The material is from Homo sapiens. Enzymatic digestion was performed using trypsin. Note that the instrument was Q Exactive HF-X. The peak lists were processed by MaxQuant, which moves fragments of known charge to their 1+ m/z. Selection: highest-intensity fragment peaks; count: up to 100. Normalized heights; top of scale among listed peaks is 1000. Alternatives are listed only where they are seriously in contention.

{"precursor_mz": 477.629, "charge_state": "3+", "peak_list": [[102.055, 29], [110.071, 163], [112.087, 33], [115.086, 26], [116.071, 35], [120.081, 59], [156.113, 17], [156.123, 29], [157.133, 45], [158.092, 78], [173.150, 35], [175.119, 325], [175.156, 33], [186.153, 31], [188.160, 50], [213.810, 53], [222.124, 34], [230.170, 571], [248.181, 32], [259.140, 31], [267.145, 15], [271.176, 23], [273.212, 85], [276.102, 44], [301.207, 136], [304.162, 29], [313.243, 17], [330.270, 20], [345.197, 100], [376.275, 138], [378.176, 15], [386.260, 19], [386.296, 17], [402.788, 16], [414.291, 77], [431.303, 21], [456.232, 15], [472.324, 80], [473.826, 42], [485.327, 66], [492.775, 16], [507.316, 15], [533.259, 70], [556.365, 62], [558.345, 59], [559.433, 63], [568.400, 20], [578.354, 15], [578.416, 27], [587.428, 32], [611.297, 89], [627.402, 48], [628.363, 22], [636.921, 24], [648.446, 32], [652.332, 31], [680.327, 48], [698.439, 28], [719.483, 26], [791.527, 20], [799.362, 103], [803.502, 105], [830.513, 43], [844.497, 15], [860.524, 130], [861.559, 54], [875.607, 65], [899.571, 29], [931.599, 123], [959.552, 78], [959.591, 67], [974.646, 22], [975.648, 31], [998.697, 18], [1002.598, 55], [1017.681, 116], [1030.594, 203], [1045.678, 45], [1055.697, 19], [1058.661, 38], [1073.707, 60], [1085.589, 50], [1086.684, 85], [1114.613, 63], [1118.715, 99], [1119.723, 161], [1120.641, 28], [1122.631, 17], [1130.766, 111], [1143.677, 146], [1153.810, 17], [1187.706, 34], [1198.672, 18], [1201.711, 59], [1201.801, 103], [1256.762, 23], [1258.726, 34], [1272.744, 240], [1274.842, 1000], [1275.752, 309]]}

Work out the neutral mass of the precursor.
Subtract 1.00728 from the m/z and multiply the result by 3: 1429.865 Da.

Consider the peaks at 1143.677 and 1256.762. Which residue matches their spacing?
Spacing 113.085 -> leucine or isoleucine (L/I), residue mass 113.084.

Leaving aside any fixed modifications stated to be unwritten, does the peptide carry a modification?
Yes; a TMT 6/10/11-plex tag on the N-terminus and a TMT 6/10/11-plex tag on K3.

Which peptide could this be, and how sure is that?
(+229.16)-DQK(+229.16)EALLR (confidence 95%)

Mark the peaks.
102.055 [imm. E]; 112.087 [imm. R-NH3]; 158.092 [y(1)-NH3]; 175.119 [y(1)]; 230.170 [cleaved tag]; 271.176 [y(2)-NH3]; 345.197 [b(1)]; 456.232 [b(2)-NH3]; 472.324 [y(4)]; 830.513 [b(3)]; 959.552 [b(4)]; 1002.598 [a(5)]; 1030.594 [b(5)]; 1086.684 [y(7)]; 1143.677 [b(6)]; 1256.762 [b(7)]

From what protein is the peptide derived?
Transducin beta-like protein 3 (TBL3, Q12788), residues 709 to 716.

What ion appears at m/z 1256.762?
What appears at m/z 1256.762 is b(7), namely the first 7 residues (DQKEALL), charge 1+.

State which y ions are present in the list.
y1, y4 and y7.

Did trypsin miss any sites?
Missed cleavage count: 1; located after K3.